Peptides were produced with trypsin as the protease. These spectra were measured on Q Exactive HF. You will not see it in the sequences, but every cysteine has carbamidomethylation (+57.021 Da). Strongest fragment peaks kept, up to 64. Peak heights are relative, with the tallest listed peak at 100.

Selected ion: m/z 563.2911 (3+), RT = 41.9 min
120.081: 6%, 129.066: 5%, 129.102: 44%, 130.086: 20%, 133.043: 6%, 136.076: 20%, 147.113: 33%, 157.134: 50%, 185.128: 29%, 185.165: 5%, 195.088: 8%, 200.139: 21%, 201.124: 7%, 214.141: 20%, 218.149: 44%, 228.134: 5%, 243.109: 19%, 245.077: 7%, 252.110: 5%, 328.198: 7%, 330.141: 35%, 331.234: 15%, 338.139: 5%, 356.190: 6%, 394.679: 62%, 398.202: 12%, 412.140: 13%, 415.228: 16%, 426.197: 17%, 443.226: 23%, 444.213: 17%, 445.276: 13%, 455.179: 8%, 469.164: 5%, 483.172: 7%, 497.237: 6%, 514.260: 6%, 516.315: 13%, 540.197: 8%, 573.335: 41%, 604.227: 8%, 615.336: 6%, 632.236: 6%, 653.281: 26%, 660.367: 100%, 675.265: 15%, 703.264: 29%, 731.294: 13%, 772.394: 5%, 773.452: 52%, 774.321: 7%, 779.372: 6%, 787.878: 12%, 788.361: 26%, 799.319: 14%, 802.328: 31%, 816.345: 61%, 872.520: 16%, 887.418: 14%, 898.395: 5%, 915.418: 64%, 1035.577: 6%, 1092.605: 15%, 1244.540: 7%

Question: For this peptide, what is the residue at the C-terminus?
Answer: Lysine, K.

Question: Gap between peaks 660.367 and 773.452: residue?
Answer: Gap: 113.085 | Match: leucine or isoleucine (L/I) | Residue mass: 113.084

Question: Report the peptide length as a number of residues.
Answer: Residues: 16.

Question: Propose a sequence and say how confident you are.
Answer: {"IACNHGYVLSGANIAK": 0.99}

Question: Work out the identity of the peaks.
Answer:
internal-GA: 129.066
y1-H2O: 129.102
y1-NH3: 130.086
imm C(cam): 133.043
imm Y: 136.076
y1: 147.113
a2: 157.134
b2: 185.128
internal-HG: 195.088
y2-H2O: 200.139
y2-NH3: 201.124
y2: 218.149
internal-NI: 228.134
internal-GAN: 243.109
internal-NH: 252.110
internal-SGAN: 330.141
y3: 331.234
internal-GANI: 356.190
internal-CNH: 412.140
y4: 445.276
internal-CNHG: 469.164
y5: 516.315
y6: 573.335
y12^2+: 615.336
b6: 653.281
y7: 660.367
y8: 773.452
y15-NH3^2+: 779.372
b7-NH3: 799.319
b7: 816.345
y9: 872.520
a8: 887.418
b8-NH3: 898.395
b8: 915.418
y10: 1035.577
y11: 1092.605

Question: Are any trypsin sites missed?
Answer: Count: 0.

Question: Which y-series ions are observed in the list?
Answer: y1, y2, y3, y4, y5, y6, y7, y8, y9, y10, y11 and y12.